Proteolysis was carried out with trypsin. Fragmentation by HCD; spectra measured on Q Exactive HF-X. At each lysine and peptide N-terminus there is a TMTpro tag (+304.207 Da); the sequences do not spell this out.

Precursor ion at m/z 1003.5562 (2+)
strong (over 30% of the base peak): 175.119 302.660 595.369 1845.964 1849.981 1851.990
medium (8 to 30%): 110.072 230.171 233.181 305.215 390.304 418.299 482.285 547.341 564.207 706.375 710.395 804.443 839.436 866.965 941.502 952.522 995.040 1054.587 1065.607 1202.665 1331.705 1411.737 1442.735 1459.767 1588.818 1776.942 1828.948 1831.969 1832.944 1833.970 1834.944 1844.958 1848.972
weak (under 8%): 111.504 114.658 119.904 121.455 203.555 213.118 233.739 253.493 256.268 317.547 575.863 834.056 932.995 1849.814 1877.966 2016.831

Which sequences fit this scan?
LEQEHLLEDIAHVR
Probability: 99%

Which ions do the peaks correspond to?
Imm-H at 110.07, y1 at 175.12, tag ion at 305.22, a1 at 390.30, b1 at 418.30, y4 at 482.29, b2 at 547.34, y5 at 595.37, b9²⁺ at 706.38, y6 at 710.40, b4 at 804.44, y7 at 839.44, b12²⁺ at 866.97, b5 at 941.50, y8 at 952.52, prec-NH3²⁺ at 995.04, b6 at 1054.59, y9 at 1065.61, y10 at 1202.67, y11 at 1331.71, b9 at 1411.74, y12-NH3 at 1442.74, y12 at 1459.77, y13 at 1588.82